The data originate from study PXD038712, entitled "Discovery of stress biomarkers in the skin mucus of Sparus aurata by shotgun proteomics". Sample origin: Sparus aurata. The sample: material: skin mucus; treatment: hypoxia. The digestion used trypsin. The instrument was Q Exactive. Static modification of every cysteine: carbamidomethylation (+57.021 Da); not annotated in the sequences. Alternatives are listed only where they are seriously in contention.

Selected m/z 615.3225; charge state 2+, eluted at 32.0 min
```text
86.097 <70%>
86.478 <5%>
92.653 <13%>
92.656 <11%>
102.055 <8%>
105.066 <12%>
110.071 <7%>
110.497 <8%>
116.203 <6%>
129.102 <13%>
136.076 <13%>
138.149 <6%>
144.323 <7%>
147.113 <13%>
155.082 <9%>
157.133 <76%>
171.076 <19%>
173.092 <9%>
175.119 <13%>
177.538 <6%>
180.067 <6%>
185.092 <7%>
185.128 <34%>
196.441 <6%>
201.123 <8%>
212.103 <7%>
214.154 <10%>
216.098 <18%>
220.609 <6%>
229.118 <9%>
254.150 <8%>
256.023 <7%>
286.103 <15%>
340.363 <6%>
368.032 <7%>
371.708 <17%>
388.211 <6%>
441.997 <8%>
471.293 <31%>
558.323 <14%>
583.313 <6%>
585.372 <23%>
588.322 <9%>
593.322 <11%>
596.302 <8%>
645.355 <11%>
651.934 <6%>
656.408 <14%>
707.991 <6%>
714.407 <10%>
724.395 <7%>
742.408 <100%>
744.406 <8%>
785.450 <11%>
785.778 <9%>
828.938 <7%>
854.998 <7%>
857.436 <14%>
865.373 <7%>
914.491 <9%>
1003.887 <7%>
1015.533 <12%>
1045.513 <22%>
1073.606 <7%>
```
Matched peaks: [(147.113, "y1"), (471.293, "y4"), (558.323, "y5"), (645.355, "y6"), (742.408, "y7"), (371.708, "y7^2"), (857.436, "y8"), (1045.513, "y10"), (185.128, "b2"), (129.102, "y1-H2O"), (724.395, "y7-H2O"), (254.150, "b3-H2O"), (157.133, "a2"), (185.092, "internal-PS"), (201.123, "internal-LS"), (212.103, "internal-PN"), (596.302, "internal-PSSPNL"), (86.097, "Imm-L/I")]
Possible peptides:
  ALSTDPSSPNLK, 99%
Mods: none | Molecular formula: C52H88N14O20 | Monoisotopic mass: 1228.6299 Da | Backbone bonds with an ion: 7 of 11 | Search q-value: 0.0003 | Residues whose order the peaks leave open: A1-L2, S3-T4, P9-L11